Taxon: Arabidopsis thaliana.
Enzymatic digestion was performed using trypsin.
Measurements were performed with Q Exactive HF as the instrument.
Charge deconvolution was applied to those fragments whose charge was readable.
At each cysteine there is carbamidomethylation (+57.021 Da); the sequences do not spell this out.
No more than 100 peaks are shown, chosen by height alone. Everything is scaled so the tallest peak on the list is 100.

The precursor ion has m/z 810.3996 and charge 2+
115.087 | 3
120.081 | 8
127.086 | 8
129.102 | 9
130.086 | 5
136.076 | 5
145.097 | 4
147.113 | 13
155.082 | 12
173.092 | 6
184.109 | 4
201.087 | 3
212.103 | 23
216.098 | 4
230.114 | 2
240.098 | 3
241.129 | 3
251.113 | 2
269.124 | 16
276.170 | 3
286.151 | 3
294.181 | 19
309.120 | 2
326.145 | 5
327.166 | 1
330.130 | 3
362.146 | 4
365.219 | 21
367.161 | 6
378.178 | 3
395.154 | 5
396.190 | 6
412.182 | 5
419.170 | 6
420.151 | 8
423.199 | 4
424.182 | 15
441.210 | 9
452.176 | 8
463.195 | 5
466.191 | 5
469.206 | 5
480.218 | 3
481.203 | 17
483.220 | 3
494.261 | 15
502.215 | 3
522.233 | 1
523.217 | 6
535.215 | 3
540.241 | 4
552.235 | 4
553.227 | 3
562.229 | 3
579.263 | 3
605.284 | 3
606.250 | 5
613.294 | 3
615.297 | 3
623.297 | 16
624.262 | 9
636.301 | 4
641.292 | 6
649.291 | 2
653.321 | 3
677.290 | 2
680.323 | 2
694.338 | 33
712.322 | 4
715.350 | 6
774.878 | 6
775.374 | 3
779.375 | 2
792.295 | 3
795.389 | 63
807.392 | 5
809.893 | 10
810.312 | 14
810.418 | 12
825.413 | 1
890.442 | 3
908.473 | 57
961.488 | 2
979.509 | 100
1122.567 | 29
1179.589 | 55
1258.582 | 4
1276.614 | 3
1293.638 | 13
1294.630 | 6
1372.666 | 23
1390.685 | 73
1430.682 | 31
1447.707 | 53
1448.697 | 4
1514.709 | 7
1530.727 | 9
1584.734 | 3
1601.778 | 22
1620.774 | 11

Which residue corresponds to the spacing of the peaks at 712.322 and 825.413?
A gap of 113.091 fits leucine or isoleucine (L/I), residue mass 113.084.

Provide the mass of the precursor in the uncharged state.
The value is 1618.785 Da, the product of (m/z − 1.00728) and 2.

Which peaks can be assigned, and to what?
120.081 -> Imm-F; 129.102 -> y1-18; 130.086 -> y1-17; 145.097 -> a2; 147.113 -> y1; 155.082 -> b2-18; 173.092 -> b2; 201.087 -> int. GE(+14.02); 212.103 -> b3-18; 230.114 -> b3; 269.124 -> int. GPN; 276.170 -> y2-18; 294.181 -> y2; 326.145 -> int. GPNG; 327.166 -> b4; 330.130 -> int. AEE; 365.219 -> y3; 412.182 -> int. PNGE(+14.02); 423.199 -> b5-18; 424.182 -> b5-17; 441.210 -> b5; 480.218 -> b6-18; 481.203 -> b6-17; 483.220 -> int. PNGE(+14.02)A; 494.261 -> y4; 613.294 -> a7; 624.262 -> b7-17; 641.292 -> b7; 694.338 -> y6; 712.322 -> b8; 715.350 -> y14-18(2+); 774.878 -> y15(2+); 775.374 -> y15(2+) iso1; 795.389 -> y7; 807.392 -> b9-18; 825.413 -> b9; 908.473 -> y8; 979.509 -> y9; 1122.567 -> y10; 1179.589 -> y11; 1276.614 -> y12-17; 1293.638 -> y12; 1372.666 -> y13-18; 1390.685 -> y13; 1430.682 -> y14-17; 1447.707 -> y14

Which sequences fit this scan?
ATGPNGE(+14.02)ALTAEEAFK
Certainty: highly likely, 90%

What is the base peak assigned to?
The annotation at m/z 979.509 is y9, which stands for the last 9 residues (ALTAEEAFK), charge 1+.

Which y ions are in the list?
y1, y2, y3, y4, y6, y7, y8, y9, y10, y11, y12, y13, y14 and y15.